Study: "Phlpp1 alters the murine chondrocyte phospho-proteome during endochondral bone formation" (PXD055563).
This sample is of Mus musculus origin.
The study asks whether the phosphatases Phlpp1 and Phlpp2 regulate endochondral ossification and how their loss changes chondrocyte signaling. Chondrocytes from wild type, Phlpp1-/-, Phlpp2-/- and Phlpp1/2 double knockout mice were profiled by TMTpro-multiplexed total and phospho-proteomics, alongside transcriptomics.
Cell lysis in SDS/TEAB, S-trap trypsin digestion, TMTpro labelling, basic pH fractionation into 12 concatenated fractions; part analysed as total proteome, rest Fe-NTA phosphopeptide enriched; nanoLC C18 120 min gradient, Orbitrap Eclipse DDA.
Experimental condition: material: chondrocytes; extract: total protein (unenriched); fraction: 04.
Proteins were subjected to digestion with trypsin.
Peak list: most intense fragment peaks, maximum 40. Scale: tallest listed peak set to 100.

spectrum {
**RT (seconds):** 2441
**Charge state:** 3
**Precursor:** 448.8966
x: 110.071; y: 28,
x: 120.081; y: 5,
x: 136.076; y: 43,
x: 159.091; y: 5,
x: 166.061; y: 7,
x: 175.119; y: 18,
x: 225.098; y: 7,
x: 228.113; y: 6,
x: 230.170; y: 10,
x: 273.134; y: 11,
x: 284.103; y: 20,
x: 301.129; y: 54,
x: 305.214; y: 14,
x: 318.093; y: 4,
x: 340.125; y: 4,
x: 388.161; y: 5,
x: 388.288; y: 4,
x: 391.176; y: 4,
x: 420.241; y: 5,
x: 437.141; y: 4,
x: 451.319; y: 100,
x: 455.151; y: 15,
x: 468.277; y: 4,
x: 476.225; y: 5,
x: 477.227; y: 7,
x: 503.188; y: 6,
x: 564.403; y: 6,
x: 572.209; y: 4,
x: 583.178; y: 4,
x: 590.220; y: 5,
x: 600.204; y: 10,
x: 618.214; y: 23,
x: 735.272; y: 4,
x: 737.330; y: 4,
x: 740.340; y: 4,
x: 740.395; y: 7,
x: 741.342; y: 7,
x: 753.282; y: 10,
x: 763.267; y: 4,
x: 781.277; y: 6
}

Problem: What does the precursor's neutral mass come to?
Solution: Using (m/z − 1.00728) × 3, the mass is 1343.668 Da.

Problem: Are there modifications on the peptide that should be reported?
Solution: Reportable modification: yes; a TMTpro tag on K8.

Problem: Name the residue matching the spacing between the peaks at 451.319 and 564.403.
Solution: The gap equals 113.084 and corresponds to leucine or isoleucine (L/I), which has a residue mass of 113.084.

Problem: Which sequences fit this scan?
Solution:
  YHSDDYIK[TMTpro] | 99%

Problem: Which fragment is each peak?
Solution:
451.32,y1
301.13,b2
136.08,Imm-Y
110.07,Imm-H
618.21,b5
455.15,internal-HSDD
305.21,tag ion
273.13,a2
600.20,b5-H2O
753.28,a6
225.10,internal-HS
564.40,y2
781.28,b6
503.19,b4
388.16,b3
590.22,a5
340.13,internal-HSD
318.09,internal-SDD
763.27,b6-H2O

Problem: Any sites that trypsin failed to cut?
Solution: No site was missed.

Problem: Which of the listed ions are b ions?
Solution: b2, b3, b4, b5 and b6.

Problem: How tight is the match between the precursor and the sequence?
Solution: The deviation from the calculated m/z of 448.8967 is -0.2 ppm.